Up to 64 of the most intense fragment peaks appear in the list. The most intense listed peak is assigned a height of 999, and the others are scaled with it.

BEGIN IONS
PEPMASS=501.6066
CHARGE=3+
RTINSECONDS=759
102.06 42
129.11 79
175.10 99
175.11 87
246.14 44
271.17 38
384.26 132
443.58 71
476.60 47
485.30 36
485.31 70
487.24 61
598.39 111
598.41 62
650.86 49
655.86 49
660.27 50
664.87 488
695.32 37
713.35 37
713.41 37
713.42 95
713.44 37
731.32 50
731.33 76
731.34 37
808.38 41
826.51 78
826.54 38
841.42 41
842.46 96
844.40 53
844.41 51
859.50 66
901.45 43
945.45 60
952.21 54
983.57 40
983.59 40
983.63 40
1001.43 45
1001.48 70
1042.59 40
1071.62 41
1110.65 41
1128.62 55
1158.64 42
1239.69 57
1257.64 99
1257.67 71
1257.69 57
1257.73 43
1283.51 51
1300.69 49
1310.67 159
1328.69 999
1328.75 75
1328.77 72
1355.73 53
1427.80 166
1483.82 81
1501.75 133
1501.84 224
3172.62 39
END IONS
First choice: KAALTIDEKGTEAVG
Estimated probability: 99%
Theoretical neutral mass: 1501.7988 Da
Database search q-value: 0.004
Order not fixed by the main ion series: K1-A3, K9-T11
Assigned peaks:
- 102.06: immonium E
- 175.11: y2
- 246.14: y3
- 271.17: b3
- 384.26: b4
- 485.31: b5
- 598.39: b6
- 655.86: b13-H2O++
- 664.87: b13++
- 713.42: b7
- 842.46: b8
- 1001.48: y10-NH3
- 1110.65: b11-H2O
- 1128.62: b11
- 1239.69: b12-H2O
- 1257.67: b12
- 1310.67: b13-H2O
- 1328.69: b13
- 1427.80: b14

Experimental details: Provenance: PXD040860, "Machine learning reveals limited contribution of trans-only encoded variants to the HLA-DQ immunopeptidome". The specimen is from Homo sapiens. Sample conditions: run type: fraction series; strain: IHW09023; material: HLA-homozygous B lymphoblastoid cells; medium: RPMI with 15% fetal bovine serum and sodium pyruvate; extract: HLA-DQ-bound peptides (SPVL3 antibody affinity eluate); fraction: RP-HPLC fraction 17. The peptides were not produced by a protease digestion step. Note that the instrument was TripleTOF 5600.